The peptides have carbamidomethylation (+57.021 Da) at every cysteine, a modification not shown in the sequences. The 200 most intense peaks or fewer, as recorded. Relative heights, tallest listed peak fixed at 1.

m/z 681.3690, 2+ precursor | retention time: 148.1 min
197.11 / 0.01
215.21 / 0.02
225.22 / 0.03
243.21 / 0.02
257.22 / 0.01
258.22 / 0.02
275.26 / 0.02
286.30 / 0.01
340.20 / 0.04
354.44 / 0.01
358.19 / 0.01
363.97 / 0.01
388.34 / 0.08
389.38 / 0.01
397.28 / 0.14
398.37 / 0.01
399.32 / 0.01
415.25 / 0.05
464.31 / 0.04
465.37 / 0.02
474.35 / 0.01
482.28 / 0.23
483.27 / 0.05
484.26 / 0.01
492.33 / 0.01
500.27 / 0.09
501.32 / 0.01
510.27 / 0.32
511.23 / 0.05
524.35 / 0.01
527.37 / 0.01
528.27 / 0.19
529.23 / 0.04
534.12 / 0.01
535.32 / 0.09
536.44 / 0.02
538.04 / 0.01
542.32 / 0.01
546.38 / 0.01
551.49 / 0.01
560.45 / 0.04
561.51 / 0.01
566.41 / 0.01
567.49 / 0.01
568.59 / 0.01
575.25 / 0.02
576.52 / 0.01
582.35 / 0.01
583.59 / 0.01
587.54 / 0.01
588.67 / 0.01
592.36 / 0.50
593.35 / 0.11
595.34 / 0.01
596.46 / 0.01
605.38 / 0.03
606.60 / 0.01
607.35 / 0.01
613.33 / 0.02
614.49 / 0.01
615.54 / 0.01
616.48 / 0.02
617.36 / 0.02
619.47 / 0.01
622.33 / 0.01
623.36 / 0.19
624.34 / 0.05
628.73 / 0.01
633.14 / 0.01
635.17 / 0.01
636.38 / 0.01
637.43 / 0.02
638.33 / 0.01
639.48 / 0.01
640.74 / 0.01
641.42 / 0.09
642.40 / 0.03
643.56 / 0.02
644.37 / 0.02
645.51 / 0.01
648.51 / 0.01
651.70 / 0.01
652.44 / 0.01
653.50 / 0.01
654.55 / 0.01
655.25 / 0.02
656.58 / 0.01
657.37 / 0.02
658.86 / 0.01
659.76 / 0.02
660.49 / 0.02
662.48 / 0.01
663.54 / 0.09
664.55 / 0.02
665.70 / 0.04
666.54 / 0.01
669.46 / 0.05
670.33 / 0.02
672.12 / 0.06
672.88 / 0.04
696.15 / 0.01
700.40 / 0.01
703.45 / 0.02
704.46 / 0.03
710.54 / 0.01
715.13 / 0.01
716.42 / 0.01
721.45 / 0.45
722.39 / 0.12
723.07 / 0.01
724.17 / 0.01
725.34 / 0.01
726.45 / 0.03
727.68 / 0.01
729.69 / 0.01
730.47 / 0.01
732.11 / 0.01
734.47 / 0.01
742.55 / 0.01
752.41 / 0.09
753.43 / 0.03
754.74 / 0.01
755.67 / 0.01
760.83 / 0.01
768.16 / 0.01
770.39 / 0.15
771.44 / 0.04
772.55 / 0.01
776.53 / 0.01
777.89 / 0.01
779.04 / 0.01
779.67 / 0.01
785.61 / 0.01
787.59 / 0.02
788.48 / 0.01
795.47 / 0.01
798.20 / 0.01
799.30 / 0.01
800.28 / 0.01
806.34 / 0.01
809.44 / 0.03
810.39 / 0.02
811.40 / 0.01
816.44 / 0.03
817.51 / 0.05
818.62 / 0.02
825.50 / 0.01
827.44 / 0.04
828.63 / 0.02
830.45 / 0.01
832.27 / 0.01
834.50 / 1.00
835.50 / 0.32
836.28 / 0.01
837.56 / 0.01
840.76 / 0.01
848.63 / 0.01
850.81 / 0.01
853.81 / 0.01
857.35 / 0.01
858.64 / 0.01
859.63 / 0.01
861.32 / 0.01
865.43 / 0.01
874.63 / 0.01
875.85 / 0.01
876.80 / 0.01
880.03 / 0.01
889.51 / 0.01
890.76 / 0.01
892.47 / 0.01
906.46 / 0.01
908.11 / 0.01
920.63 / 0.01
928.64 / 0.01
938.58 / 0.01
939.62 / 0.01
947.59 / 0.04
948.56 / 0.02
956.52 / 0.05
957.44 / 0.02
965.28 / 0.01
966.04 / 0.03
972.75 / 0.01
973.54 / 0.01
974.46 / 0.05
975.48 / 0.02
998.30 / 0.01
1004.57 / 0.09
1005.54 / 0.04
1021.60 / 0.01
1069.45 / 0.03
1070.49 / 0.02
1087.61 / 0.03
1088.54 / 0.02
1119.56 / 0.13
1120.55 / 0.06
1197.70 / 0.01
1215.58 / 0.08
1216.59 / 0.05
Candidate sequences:
* ELN[Deamidated]GILEGFLQK, probability 99%
PTMs: deamidation on N3; Theoretical neutral mass: 1360.7238 Da; Error: -0.3 ppm; Explained intensity: 69%; Neutral mass: 1360.723 Da; Order not fixed by the main ion series: E1-L2
Assigned peaks: 834.50 [y7], 592.36 [y5], 721.45 [y6], 510.27 [b5-18], 835.50 [y7 13C], 623.36 [b6-18], 528.27 [b5], 770.39 [b7], 397.28 [b4-18], 1119.56 [y10], 722.39 [y6 13C], 593.35 [y5 13C], 535.32 [y4], 1004.57 [y9], 641.42 [b6], 500.27 [a5], 752.41 [b7-18], 388.34 [y3], 1215.58 [b11], 1120.55 [y10 13C], 974.46 [b9], 817.51 [y7-17], 1216.59 [b11 13C], 415.25 [b4], 956.52 [b9-18], 827.44 [b8], 340.20 [b3-18], 947.59 [y8], 560.45 [y10^2+], 529.23 [b5 13C], 1005.54 [y9 13C], 771.44 [b7 13C], 642.40 [b6 13C], 816.44 [y7-18], 809.44 [b8-18], 225.22 [b2-18], 1087.61 [b10], 704.46 [y6-17], 975.48 [b9 13C], 575.25 [y5-17], 275.26 [y2], 258.22 [y2-17], 243.21 [b2], 703.45 [y6-18], 1088.54 [b10 13C], 828.63 [b8 13C], 536.44 [y4 13C], 948.56 [y8 13C], 818.62 [y7-17 13C], 398.37 [b4-18 13C], 389.38 [y3 13C]

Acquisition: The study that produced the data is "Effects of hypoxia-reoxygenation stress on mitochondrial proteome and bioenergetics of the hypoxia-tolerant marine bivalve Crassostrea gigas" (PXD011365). Sample species: Magallana gigas. The sample was digested using trypsin. Ion dissociation was performed by CID. The fragment scans are low resolution (about ±0.5 m/z).